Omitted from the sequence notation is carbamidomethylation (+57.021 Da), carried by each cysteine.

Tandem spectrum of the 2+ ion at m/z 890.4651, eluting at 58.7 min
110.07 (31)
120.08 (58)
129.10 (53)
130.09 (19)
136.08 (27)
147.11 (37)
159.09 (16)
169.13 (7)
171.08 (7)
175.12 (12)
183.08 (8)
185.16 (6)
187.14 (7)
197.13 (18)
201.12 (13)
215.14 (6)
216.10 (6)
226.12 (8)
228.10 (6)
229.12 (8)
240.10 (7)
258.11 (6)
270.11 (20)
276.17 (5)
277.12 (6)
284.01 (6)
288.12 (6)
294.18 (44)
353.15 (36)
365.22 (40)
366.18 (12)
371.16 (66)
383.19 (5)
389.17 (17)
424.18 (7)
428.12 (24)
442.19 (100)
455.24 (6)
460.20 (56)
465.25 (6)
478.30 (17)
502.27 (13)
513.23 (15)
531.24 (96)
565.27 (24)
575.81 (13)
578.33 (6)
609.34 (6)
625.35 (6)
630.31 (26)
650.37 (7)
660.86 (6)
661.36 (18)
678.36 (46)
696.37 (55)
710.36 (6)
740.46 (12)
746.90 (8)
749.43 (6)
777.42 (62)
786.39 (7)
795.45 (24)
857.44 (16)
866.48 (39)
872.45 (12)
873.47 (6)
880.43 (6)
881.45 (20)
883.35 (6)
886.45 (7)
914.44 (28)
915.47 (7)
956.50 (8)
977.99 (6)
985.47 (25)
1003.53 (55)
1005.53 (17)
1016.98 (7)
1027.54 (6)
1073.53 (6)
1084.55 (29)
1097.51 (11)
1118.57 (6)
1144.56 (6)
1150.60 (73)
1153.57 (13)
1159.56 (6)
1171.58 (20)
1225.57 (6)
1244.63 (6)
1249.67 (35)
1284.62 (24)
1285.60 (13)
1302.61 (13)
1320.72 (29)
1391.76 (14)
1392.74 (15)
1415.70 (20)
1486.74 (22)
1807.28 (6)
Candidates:
1. [Acetyl]-TGSTAAVFHAVSMIAFK, 90%
Modified residues: acetylation on the N-terminus
Elemental formula: C81H126N20O23S
Calculated mass: 1778.9025 Da
Matched intensity: 72%
Protein match: Poly(rC)-binding protein 4 (PCBP4, P57723)
Precursor neutral mass: 1778.916 Da
Residues the ladder does not order: T1-S3
Fragment matches:
mz,ion
110.07,imm H
120.08,imm F
129.10,y1-H2O
130.09,y1-NH3
147.11,y1
183.08,b2-H2O
270.11,b3-H2O
276.17,y2-H2O
288.12,b3
294.18,y2
365.22,y3
371.16,b4-H2O
389.17,b4
442.19,b5-H2O
460.20,b5
478.30,y4
502.27,y9^2+
513.23,b6-H2O
531.24,b6
575.81,y10^2+
609.34,y5
625.35,y11^2+
630.31,b7
660.86,y12^2+
678.36,y6-H2O
696.37,y6
746.90,y14^2+
777.42,y7-H2O
795.45,y7
866.48,y8
881.45,precursor-H2O^2+
914.44,b9
985.47,b10
1003.53,y9
1084.55,b11
1150.60,y10
1153.57,b12-H2O
1171.58,b12
1249.67,y11
1284.62,b13-H2O
1302.61,b13
1320.72,y12
1391.76,y13
1415.70,b14
1486.74,b15

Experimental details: Organism: Homo sapiens. Peptides were fragmented with HCD.